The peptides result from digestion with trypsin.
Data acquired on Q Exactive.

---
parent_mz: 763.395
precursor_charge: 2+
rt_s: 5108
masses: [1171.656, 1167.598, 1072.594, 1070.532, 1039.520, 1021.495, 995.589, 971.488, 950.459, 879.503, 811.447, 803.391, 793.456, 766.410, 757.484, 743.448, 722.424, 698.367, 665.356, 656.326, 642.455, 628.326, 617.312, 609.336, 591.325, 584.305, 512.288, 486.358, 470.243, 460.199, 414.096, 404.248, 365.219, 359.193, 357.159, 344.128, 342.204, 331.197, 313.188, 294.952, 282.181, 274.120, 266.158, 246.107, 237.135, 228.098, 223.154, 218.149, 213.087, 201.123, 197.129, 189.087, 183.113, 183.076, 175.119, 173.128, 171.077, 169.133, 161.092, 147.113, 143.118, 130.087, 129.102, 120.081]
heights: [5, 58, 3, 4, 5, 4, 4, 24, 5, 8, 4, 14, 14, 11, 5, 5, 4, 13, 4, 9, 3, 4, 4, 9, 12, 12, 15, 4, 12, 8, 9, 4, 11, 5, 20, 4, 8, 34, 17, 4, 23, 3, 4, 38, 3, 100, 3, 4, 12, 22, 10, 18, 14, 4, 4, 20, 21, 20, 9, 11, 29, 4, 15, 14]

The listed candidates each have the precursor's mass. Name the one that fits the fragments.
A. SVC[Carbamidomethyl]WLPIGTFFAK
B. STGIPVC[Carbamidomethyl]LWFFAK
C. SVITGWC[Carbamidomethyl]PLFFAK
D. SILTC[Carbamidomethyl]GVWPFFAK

B = STGIPVC[Carbamidomethyl]LWFFAK.

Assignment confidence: 99%
Fragment annotation:
147.11 y1 +K
218.15 y2 +A
365.22 y3 +F
512.29 y4 +F
698.37 y5 +W
811.45 y6 +L
971.49 y7 +C[Carbamidomethyl]
1167.60 y9 +PV
584.31 y9++
189.09 b2 +ST
246.11 b3 +G
359.19 b4 +I
129.10 y1-H2O
130.09 y1-NH3
201.12 y2-NH3
171.08 b2-H2O
228.10 b3-H2O
161.09 a2
331.20 a4
169.13 int PV-CO
197.13 int PV
274.12 int C[Carbamidomethyl]L
357.16 int PVC[Carbamidomethyl]
460.20 int C[Carbamidomethyl]LW
470.24 int IPVC[Carbamidomethyl]
656.33 int PVC[Carbamidomethyl]LW
803.39 int PVC[Carbamidomethyl]LWF
120.08 imm(F)